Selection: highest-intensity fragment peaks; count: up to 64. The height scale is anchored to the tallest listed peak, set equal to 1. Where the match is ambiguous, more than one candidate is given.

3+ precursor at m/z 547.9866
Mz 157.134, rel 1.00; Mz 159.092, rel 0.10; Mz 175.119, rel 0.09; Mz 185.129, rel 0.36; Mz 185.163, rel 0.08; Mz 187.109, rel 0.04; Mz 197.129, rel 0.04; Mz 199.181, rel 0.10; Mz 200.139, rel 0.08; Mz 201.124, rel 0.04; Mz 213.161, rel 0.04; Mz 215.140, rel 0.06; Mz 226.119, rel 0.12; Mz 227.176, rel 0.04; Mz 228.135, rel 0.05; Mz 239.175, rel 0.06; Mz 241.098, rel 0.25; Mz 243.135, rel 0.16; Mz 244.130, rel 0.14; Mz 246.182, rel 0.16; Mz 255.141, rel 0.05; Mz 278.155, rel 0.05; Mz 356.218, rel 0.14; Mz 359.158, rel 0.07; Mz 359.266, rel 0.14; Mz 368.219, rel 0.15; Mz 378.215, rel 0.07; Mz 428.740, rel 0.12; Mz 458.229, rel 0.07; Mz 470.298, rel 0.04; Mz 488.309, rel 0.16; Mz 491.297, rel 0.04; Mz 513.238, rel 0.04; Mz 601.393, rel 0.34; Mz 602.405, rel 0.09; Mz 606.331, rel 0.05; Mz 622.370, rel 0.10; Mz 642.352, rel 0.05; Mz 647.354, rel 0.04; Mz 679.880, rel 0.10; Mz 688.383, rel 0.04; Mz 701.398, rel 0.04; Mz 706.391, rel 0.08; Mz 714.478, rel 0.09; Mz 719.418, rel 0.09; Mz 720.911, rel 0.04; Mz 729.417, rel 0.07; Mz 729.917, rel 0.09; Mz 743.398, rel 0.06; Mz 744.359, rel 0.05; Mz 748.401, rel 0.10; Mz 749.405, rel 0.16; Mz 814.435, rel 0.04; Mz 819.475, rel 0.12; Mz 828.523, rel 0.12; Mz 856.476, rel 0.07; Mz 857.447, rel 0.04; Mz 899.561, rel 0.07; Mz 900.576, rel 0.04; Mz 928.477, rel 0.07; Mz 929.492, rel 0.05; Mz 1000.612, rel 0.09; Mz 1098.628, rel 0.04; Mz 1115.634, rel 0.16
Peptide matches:
1. ALVDKDTANILELVK, confident
Molecular formula: C73H128N18O24
Calculated monoisotopic mass: 1640.9349 Da
Explained intensity: 63%
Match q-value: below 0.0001
Peak identities: 157.13 [a2] | 185.13 [b2] | 199.18 [internal IL-28] | 200.14 [internal NI-28] | 213.16 [internal LV] | 215.14 [internal LE-28] | 227.18 [internal IL] | 228.14 [internal NI] | 243.14 [internal LE] | 244.13 [internal DK] | 246.18 [y2] | 356.22 [internal ILE] | 359.16 [internal DKD] | 359.27 [y3] | 458.23 [internal VDKD] | 470.30 [y4-18] | 488.31 [y4] | 601.39 [y5] | 622.37 [y11^2+] | 642.35 [b6] | 679.88 [y12^2+] | 714.48 [y6] | 729.42 [y13^2+] | 729.92 [y13^2+ M+1] | 743.40 [b7] | 814.44 [b8] | 828.52 [y7] | 899.56 [y8] | 928.48 [b9] | 1000.61 [y9] | 1115.63 [y10]

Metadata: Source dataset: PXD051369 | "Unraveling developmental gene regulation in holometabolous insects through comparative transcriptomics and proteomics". The sample originates from Bombyx mori. The sample: material: whole animal; time: pupa, day 3 post-pupation; stage: pupa. The proteins were cleaved with trypsin. Fragmentation was carried out by HCD, with Orbitrap Exploris 480 as the instrument.